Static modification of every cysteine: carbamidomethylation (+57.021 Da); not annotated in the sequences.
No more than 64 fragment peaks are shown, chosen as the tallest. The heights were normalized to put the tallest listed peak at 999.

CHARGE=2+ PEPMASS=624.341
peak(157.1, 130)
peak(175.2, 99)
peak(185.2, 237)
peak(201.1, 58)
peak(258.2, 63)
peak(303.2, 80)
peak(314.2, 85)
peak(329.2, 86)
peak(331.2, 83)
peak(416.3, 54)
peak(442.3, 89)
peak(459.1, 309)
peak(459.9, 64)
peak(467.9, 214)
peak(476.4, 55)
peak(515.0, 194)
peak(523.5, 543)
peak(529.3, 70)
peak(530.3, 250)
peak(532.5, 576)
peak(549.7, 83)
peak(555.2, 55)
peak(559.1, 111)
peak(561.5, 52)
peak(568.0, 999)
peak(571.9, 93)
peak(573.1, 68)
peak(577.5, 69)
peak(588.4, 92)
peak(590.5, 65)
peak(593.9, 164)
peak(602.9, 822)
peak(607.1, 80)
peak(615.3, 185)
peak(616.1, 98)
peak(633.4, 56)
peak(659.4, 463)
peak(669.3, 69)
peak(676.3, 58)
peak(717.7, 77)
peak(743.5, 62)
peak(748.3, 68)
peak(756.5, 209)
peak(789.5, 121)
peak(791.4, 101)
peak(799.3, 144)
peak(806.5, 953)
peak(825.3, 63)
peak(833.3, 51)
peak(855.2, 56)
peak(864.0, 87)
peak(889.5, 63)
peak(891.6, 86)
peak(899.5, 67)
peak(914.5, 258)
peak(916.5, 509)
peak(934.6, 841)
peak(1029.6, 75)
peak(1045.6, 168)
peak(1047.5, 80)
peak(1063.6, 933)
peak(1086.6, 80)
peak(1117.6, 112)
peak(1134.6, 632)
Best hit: IAEQFENIKR
Est. probability: 99%
Next best: none close
PTMs: none; Molecular formula: C55H90N16O17; Matched intensity: 61%; Bonds covered: 9 of 9; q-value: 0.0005; Stretches of unproven order: none
What each peak is: y1 = 175.2, y2 = 303.2, y3 = 416.3, y4 = 530.3, y5 = 659.4, y6 = 806.5, y7 = 934.6, y7^2 = 467.9, y8 = 1063.6, y8^2 = 532.5, y9 = 1134.6, y9^2 = 568.0, b2 = 185.2, b3 = 314.2, b4 = 442.3, y6-NH3 = 789.5, y8-H2O^2 = 523.5, y9-NH3 = 1117.6, y9-H2O^2 = 559.1, y1-H2O or a2 = 157.1, y8-H2O or a9 = 1045.6, prec-H2O^2 = 615.3

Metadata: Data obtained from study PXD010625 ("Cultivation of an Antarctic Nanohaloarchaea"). Conditions of this sample: run type: fraction series; organism: Candidatus Nanohaloarchaeum antarcticus with Halorubrum lacusprofundi (enrichment co-culture); material: cells (whole cell protein extract); extract: SDS-PAGE gel slice, in-gel trypsin digest; fraction: gel slice 175-315 kDa. Peptides were generated by digestion with trypsin. The instrument was Orbitrap Fusion Lumos. Fragment masses are of low resolution, good to about 0.5 m/z.